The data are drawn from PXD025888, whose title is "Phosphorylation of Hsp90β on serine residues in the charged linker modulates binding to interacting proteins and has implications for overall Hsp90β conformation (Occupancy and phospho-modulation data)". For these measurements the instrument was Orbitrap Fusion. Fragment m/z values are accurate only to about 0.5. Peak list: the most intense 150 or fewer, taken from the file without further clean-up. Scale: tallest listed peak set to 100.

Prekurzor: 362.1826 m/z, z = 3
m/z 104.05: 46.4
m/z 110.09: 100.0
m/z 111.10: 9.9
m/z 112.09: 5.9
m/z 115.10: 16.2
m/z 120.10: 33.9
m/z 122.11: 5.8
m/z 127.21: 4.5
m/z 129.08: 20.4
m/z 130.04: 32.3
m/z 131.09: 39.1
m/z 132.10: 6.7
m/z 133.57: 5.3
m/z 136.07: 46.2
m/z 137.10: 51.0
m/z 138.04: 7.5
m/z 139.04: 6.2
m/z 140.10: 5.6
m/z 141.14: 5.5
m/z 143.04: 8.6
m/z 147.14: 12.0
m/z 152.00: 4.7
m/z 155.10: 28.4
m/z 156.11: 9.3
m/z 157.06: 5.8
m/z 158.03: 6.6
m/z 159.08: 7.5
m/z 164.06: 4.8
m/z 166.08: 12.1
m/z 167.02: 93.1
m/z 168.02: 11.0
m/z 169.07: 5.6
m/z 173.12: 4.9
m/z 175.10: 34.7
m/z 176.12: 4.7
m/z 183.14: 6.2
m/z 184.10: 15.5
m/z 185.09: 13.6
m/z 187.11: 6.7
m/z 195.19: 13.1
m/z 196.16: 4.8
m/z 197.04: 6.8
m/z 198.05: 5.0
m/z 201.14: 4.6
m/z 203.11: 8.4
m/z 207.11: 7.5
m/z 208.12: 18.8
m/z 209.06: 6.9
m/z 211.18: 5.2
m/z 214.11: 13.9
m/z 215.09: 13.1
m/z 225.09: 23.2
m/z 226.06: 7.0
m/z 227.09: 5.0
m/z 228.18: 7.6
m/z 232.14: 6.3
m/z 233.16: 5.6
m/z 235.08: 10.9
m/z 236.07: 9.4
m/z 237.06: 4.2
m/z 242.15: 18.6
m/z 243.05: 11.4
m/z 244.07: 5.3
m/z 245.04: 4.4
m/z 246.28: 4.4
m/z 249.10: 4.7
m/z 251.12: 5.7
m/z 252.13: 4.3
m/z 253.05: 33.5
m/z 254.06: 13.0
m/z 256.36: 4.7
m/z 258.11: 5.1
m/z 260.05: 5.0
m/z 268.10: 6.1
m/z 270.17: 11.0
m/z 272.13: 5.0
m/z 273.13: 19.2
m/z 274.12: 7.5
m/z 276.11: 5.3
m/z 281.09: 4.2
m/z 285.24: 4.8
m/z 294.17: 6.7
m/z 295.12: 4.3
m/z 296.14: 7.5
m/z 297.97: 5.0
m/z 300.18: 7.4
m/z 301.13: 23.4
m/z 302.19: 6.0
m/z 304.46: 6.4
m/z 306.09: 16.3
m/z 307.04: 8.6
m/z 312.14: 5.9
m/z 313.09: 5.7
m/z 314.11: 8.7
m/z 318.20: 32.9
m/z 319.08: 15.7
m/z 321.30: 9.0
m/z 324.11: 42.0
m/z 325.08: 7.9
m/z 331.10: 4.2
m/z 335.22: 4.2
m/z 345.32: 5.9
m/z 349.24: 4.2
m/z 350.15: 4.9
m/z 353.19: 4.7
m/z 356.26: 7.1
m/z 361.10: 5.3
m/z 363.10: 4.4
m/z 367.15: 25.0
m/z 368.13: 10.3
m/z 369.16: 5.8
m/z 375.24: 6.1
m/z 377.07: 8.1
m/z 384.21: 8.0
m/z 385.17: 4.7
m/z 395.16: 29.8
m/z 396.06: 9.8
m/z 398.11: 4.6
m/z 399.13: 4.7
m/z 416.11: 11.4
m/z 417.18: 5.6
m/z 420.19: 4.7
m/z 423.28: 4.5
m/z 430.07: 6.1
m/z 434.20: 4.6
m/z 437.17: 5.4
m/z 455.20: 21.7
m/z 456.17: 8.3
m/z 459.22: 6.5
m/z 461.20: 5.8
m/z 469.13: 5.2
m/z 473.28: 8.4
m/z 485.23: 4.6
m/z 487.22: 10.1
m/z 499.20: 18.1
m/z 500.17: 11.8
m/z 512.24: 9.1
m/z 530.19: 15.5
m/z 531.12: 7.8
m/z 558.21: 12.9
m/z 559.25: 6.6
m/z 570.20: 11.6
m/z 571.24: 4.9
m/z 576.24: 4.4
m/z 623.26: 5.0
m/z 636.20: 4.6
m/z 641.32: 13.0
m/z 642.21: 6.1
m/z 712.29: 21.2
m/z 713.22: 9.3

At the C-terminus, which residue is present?
The residue is lysine (K).

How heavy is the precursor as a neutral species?
Result 1083.526 Da; calc: (m/z − 1.00728) × 3.

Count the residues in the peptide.
Peptide length = 9 residues.

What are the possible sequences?
#1 LQMAADHYK(+8.01): high

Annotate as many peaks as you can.
y1 155.10, y2 318.20, y3 455.20, y4 570.20, y5 641.32, y5++ 321.30, y6 712.29, b2 242.15, b7++ 384.21, y1-H2O 137.10, y2-NH3 301.13, b2-NH3 225.09, imm. M 104.05, imm. H 110.09, imm. Y 136.07, y3 isotope 456.17, y4 isotope 571.24, y5 isotope 642.21, y6 isotope 713.22

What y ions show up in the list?
y1, y2, y3, y4, y5 and y6.

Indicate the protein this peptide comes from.
Tax1-binding protein 1 (TAX1BP1, Q86VP1), residues 442 to 450.

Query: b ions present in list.
b2 and b7.